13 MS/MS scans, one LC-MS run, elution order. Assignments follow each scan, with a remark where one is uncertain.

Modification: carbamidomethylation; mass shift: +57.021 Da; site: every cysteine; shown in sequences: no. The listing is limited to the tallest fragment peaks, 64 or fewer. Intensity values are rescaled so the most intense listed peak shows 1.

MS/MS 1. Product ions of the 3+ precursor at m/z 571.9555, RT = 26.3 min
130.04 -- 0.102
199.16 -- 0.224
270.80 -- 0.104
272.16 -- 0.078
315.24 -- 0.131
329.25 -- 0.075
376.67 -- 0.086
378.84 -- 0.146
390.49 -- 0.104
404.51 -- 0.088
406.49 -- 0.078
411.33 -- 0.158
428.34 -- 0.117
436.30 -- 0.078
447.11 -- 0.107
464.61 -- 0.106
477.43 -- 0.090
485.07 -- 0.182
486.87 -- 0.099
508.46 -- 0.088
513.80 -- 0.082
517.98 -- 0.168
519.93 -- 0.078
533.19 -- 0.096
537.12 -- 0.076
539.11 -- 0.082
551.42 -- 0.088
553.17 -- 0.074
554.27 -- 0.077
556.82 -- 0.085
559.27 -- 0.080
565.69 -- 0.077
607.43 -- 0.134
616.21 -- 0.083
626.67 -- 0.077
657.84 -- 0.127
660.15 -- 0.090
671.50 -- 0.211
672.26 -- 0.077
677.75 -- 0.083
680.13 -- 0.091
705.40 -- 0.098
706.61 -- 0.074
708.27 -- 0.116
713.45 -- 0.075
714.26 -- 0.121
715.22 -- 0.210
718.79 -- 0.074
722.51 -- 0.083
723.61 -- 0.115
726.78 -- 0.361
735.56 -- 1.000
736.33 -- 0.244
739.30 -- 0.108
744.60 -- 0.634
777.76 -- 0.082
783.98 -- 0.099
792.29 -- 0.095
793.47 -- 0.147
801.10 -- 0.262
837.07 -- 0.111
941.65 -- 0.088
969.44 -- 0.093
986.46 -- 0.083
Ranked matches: not identified

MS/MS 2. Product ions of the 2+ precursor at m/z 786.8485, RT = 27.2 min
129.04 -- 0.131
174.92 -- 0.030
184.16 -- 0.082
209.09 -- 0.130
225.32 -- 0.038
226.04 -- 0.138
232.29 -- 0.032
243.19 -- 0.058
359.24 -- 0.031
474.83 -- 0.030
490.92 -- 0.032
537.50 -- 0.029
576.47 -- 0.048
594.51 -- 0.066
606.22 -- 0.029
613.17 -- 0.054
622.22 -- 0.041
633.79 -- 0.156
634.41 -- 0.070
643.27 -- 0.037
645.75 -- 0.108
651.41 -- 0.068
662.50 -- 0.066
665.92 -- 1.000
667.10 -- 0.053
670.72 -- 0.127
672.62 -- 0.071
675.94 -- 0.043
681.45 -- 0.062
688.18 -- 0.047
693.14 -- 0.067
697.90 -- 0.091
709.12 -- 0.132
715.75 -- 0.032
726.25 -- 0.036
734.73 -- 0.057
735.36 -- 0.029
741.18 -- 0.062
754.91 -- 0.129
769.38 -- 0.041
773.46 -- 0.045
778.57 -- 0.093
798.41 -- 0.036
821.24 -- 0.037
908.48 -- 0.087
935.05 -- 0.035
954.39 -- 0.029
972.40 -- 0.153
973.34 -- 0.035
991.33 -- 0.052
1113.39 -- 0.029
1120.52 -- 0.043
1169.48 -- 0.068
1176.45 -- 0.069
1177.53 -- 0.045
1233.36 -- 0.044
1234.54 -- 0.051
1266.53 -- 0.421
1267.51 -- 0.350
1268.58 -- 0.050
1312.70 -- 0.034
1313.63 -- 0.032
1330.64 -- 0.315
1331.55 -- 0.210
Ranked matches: {"NKPGGFSSM[Oxidation]GSMGSGR": "90%", "NKPGGFSSMGSM[Oxidation]GSGR": "5%"}
Calculated monoisotopic mass: 1571.6821 Da
Marked peaks for the leading candidate: 665.92 (y14 2+) | 1330.64 (y14) | 1331.55 (y14 13C) | 972.40 (y10) | 226.04 (b2-NH3) | 634.41 (y7-NH3) | 1176.45 (y12) | 651.41 (y7) | 243.19 (b2) | 688.18 (b7) | 1177.53 (y12 13C) | 225.32 (b2-H2O) | 798.41 (y8) | 973.34 (y10 13C) | 1312.70 (y14-H2O) | 232.29 (y2) | 359.24 (y4-NH3) | 954.39 (y10-H2O)

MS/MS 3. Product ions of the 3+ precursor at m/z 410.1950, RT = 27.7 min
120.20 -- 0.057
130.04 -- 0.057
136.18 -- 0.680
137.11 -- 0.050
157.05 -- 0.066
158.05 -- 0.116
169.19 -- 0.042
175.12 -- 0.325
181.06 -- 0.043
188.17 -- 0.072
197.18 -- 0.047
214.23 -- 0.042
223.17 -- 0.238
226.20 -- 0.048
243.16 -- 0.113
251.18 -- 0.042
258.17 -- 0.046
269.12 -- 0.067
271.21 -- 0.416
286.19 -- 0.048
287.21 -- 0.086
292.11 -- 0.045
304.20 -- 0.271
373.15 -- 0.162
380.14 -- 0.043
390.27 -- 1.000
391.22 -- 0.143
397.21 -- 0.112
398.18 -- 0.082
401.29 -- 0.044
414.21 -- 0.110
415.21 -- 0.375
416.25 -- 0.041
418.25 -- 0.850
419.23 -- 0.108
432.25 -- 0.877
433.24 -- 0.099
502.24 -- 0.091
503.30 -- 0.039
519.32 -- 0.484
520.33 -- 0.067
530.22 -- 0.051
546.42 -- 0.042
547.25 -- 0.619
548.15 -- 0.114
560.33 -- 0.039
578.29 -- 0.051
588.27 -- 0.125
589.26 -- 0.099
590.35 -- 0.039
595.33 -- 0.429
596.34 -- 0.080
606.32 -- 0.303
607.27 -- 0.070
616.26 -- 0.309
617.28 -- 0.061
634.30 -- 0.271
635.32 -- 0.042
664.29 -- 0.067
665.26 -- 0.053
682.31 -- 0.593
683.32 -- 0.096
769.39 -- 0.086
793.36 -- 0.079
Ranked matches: no confident match

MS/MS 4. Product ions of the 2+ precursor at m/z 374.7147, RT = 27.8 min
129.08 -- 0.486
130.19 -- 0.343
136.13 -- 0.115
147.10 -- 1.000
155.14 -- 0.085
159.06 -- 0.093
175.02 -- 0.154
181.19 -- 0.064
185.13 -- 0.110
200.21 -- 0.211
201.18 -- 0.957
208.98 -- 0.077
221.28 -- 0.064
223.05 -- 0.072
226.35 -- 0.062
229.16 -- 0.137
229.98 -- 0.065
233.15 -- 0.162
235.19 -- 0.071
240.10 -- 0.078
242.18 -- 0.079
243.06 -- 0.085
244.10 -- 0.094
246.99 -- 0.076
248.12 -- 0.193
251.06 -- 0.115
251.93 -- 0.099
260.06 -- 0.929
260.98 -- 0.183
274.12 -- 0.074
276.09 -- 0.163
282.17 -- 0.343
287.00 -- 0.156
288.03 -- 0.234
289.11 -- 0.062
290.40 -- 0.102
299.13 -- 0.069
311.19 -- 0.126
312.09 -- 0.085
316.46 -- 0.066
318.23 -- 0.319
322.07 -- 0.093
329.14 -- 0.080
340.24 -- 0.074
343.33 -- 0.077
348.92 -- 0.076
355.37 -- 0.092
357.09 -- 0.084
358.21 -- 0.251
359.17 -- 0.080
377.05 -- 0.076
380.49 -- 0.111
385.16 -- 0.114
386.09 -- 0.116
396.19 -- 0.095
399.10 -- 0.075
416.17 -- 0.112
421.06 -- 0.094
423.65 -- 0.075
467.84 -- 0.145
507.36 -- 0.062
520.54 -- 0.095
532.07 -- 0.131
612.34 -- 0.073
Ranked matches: none found

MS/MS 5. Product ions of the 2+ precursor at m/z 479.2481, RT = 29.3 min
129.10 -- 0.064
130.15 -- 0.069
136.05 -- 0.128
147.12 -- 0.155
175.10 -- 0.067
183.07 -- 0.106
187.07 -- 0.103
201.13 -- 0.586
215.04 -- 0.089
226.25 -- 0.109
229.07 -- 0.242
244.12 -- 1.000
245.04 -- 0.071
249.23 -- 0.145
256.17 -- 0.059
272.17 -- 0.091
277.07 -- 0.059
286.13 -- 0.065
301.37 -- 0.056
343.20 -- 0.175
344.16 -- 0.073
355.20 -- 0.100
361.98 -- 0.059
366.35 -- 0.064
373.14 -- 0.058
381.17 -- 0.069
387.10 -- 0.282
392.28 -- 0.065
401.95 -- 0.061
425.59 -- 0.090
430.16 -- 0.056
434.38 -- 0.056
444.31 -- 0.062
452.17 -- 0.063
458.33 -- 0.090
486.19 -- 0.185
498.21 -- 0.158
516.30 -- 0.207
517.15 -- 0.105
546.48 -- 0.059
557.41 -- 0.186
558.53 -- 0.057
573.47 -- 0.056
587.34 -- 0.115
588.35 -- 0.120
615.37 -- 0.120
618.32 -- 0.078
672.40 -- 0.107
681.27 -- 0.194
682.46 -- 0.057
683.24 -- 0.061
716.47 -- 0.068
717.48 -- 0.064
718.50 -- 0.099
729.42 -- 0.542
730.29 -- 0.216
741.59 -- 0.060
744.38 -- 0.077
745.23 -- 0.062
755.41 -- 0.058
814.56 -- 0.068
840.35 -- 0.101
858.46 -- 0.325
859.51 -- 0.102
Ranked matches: {"VENELPEK": "95%"}
Calculated monoisotopic mass: 956.4815 Da
Marked peaks: 244.12 (y4 2+) | 201.13 (a2) | 729.42 (y6) | 858.46 (y7) | 229.07 (b2) | 730.29 (y6 13C) | 486.19 (y4) | 343.20 (b3) | 147.12 (y1) | 615.37 (y5) | 859.51 (y7 13C) | 355.20 (y3-H2O) | 130.15 (y1-NH3) | 129.10 (y1-H2O) | 373.14 (y3)

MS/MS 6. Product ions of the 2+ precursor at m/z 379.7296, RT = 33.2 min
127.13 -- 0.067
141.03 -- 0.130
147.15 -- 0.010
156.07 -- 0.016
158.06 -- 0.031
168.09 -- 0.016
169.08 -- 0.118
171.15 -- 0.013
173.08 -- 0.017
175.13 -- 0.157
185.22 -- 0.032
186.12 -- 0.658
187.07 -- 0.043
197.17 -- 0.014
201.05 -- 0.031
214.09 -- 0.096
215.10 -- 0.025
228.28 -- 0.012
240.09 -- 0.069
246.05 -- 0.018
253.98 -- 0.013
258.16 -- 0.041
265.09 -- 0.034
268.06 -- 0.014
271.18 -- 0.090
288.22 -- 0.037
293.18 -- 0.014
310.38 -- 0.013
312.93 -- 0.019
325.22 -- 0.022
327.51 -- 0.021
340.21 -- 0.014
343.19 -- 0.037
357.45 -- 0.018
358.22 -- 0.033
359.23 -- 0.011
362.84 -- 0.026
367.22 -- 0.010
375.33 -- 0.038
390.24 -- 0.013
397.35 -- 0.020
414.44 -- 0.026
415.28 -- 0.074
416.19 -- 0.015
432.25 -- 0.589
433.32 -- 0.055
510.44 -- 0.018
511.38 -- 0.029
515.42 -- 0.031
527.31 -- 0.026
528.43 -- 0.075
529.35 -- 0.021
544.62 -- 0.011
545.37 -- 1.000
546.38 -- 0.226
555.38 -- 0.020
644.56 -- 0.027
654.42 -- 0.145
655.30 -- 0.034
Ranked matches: {"NVIGSLR": "95%"}
Calculated monoisotopic mass: 757.4446 Da
Marked peaks: 545.37 (y5) | 186.12 (a2) | 432.25 (y4) | 546.38 (y5 13C) | 175.13 (y1) | 214.09 (b2) | 271.18 (y2-NH3) | 415.28 (y4-NH3) | 433.32 (y4 13C) | 375.33 (y3) | 288.22 (y2) | 358.22 (y3-NH3) | 158.06 (y1-NH3) | 644.56 (y6) | 527.31 (y5-H2O) | 416.19 (y4-NH3 13C) | 359.23 (y3-NH3 13C)

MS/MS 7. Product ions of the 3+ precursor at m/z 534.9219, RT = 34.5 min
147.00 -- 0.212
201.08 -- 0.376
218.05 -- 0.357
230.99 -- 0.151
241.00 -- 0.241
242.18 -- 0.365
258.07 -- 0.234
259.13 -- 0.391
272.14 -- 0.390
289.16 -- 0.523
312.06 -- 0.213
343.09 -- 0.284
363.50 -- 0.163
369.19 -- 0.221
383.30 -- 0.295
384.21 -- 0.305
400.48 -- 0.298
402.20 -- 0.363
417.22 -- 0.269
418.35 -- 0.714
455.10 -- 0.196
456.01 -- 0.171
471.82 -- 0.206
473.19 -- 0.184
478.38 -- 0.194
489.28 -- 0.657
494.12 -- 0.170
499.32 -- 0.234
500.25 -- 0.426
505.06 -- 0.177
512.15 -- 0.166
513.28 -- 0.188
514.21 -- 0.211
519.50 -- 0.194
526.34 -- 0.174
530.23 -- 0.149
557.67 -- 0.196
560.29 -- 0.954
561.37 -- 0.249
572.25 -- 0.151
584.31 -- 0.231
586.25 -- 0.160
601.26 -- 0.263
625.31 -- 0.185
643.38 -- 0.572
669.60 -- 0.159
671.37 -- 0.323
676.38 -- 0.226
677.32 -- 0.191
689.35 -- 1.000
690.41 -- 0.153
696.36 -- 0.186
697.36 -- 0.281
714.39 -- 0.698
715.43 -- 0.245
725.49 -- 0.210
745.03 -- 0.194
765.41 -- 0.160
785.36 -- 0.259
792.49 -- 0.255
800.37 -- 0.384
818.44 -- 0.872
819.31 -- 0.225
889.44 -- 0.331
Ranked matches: no confident match

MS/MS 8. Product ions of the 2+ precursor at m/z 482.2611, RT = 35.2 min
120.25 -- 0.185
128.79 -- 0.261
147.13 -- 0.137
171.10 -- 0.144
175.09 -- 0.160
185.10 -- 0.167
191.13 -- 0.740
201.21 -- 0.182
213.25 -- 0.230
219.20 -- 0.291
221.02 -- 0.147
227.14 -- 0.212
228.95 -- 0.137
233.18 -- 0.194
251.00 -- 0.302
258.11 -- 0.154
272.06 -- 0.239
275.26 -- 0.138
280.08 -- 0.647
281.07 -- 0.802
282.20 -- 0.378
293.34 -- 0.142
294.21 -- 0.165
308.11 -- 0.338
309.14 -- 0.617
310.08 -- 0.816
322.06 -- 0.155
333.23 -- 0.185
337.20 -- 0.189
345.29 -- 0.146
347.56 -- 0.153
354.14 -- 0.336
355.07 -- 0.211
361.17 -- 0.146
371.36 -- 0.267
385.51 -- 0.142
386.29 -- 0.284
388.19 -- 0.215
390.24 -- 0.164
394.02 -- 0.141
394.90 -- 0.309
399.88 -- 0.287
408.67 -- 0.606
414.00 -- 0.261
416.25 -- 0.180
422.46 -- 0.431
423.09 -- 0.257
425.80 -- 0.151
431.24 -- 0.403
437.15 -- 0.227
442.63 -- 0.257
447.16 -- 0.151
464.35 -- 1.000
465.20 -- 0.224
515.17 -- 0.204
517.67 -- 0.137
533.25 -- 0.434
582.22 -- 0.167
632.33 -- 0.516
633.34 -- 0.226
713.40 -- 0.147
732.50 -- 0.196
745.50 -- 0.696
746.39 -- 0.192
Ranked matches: unknown

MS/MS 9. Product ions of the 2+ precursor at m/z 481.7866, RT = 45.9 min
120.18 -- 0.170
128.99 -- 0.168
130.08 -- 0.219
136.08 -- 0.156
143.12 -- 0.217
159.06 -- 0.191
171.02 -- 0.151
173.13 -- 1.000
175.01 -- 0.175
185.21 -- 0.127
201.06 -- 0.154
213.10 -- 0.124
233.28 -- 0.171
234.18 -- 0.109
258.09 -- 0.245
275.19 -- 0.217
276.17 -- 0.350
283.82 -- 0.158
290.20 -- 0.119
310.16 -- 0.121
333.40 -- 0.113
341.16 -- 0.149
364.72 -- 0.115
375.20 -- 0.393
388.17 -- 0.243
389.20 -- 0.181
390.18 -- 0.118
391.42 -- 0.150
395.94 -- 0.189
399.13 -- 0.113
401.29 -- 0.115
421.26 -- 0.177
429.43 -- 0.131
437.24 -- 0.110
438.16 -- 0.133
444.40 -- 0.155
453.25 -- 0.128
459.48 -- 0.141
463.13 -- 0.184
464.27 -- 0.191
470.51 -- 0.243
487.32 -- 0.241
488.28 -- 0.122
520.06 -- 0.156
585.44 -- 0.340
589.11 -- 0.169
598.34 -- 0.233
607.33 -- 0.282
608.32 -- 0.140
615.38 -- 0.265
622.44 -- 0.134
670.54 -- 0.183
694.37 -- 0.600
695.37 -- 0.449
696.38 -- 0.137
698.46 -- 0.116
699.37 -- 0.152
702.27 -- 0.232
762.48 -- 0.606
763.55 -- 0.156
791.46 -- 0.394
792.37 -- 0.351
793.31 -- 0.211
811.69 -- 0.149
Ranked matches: unassigned

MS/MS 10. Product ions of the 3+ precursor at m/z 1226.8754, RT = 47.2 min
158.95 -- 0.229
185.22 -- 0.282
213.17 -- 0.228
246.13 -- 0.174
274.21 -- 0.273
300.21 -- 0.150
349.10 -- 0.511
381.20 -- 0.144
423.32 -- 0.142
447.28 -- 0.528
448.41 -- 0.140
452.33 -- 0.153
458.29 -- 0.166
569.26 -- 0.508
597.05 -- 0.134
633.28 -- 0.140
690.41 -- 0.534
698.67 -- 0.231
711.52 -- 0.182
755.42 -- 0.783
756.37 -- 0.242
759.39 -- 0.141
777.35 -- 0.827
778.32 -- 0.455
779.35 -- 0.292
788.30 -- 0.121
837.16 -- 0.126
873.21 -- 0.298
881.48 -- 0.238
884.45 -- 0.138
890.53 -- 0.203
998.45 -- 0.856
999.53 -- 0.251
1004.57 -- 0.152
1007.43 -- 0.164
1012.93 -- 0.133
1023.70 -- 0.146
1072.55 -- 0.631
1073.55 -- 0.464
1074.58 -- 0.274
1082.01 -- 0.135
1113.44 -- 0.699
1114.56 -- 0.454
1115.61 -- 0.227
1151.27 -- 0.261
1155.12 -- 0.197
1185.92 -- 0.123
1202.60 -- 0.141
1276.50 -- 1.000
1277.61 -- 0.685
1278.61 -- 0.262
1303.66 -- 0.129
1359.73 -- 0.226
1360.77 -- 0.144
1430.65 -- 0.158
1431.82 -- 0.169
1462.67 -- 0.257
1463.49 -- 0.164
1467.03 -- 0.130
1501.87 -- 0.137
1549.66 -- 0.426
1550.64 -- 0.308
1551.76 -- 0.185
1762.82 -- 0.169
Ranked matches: no peptide assigned

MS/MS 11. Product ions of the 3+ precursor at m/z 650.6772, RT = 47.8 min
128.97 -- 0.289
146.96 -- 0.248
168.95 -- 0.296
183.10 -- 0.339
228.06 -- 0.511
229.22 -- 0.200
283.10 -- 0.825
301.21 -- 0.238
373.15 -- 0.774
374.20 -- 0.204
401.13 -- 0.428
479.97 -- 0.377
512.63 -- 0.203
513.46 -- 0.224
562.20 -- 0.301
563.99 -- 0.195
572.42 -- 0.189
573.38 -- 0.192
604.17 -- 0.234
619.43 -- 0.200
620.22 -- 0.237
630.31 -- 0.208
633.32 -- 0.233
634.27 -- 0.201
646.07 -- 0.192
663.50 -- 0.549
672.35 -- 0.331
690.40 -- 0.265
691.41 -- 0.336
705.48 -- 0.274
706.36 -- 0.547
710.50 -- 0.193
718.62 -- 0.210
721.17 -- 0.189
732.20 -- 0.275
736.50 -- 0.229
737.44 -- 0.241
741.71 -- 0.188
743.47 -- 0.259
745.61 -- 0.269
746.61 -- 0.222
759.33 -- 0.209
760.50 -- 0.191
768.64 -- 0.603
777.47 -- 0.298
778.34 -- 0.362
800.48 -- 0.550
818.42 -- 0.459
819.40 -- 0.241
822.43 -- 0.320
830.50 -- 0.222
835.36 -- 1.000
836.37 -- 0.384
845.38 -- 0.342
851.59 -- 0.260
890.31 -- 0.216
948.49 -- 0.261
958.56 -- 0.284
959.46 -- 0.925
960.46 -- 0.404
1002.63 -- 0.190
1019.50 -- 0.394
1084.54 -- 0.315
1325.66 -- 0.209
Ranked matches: {"ITGSSPFAGIAIGSETSGGIK": "99%"}
Calculated monoisotopic mass: 1949.0106 Da
Marked peaks: 835.36 (y9) | 818.42 (b9) | 1019.50 (y11) | 836.37 (y9 13C) | 778.34 (y8) | 691.41 (y7) | 562.20 (y6) | 128.97 (y1-H2O) | 745.61 (b16 2+) | 690.40 (b7) | 948.49 (y10) | 146.96 (y1) | 819.40 (b9 13C) | 736.50 (b16-H2O 2+) | 630.31 (b14 2+) | 374.20 (y4) | 1002.63 (b11)

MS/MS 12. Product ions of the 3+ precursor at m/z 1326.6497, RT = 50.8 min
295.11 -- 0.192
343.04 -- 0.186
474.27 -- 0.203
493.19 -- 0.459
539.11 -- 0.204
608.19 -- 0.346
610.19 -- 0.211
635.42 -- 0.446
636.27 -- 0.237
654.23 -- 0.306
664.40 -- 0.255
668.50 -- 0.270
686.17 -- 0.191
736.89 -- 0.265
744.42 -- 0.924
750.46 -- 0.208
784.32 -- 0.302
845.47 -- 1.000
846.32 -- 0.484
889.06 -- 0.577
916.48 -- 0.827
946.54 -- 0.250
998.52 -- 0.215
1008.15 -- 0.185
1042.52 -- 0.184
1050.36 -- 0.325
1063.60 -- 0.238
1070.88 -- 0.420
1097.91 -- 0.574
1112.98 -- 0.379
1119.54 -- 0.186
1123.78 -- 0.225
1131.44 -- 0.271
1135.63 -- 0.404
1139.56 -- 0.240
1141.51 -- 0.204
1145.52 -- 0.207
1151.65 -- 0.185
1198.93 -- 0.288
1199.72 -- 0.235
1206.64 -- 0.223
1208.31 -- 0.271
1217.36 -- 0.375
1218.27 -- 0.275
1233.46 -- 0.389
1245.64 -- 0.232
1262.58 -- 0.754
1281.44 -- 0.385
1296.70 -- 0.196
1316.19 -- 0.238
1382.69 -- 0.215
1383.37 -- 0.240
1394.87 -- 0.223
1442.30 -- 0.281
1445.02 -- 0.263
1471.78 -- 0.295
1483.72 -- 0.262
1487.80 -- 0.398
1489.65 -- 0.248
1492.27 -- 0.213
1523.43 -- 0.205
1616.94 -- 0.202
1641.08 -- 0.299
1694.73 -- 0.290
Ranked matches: {"VDKETLEMLASLGM[Oxidation]SDTPGISAVEPQQAM[Oxidation]APIAAFGGGR": "75%", "VDKETLEM[Oxidation]LASLGMSDTPGISAVEPQQAM[Oxidation]APIAAFGGGR": "15%"}
Taxon: Arabidopsis thaliana
Marked peaks for the leading candidate: 845.47 (y9) | 744.42 (y15 2+) | 916.48 (y10) | 1262.58 (y13) | 846.32 (y9 13C) | 493.19 (y5) | 635.42 (y7) | 1070.88 (y22 2+) | 1487.80 (y15) | 946.54 (b8) | 1063.60 (y11) | 636.27 (y7 13C) | 1245.64 (y13-NH3) | 343.04 (b3) | 1042.52 (b9-NH3)

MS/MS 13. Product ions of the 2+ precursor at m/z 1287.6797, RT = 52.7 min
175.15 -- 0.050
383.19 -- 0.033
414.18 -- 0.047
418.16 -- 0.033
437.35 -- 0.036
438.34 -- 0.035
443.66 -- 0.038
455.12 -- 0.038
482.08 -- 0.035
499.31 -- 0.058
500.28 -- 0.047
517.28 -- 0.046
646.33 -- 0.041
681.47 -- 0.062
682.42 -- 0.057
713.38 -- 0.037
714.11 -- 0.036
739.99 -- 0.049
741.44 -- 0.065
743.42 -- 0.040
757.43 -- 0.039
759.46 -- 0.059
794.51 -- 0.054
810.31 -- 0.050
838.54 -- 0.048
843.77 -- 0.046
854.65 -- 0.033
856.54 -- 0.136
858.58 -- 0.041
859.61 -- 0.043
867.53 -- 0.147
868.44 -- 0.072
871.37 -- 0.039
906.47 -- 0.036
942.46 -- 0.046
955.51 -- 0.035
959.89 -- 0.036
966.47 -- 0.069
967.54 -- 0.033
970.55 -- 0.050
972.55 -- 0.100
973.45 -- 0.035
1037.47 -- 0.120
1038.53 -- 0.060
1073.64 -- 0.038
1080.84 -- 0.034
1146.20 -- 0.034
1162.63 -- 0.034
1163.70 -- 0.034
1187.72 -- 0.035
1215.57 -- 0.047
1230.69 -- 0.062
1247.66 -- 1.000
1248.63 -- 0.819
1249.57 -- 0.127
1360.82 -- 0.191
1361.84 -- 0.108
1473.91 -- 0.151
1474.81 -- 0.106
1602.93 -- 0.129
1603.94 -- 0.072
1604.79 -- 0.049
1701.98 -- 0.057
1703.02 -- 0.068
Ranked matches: {"TMGQVELNVELIPLAVGETYELR": "99%"}
Calculated monoisotopic mass: 2573.3411 Da
Marked peaks: 1247.66 (y11) | 1248.63 (y11 13C) | 1360.82 (y12) | 1473.91 (y13) | 867.53 (y7) | 856.54 (b8-NH3) | 1602.93 (y14) | 1037.47 (y9) | 1361.84 (y12 13C) | 1474.81 (y13 13C) | 972.55 (b9) | 868.44 (y7 13C) | 1603.94 (y14 13C) | 966.47 (y8) | 1703.02 (y15 13C) | 741.44 (b7-H2O) | 681.47 (y5) | 1230.69 (y11-NH3) | 1038.53 (y9 13C) | 759.46 (b7) | 499.31 (b5-H2O) | 1701.98 (y15) | 175.15 (y1) | 517.28 (b5) | 646.33 (b6) | 1073.64 (a10) | 955.51 (b9-NH3) | 973.45 (b9 13C) | 418.16 (b4) | 967.54 (y8 13C)

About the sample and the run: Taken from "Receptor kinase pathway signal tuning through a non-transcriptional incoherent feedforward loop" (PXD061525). Derived from Arabidopsis thaliana. Conditions of this sample: treatment: CLE45 peptide; material: roots; dose: 20 nM; time: 3 h treatment; extract: anti-GFP immunoprecipitate, gel lane 15-250 kDa. Protease used: trypsin. Which instrument? Orbitrap Fusion. Fragments were measured at unit resolution, so match them within 0.5 m/z.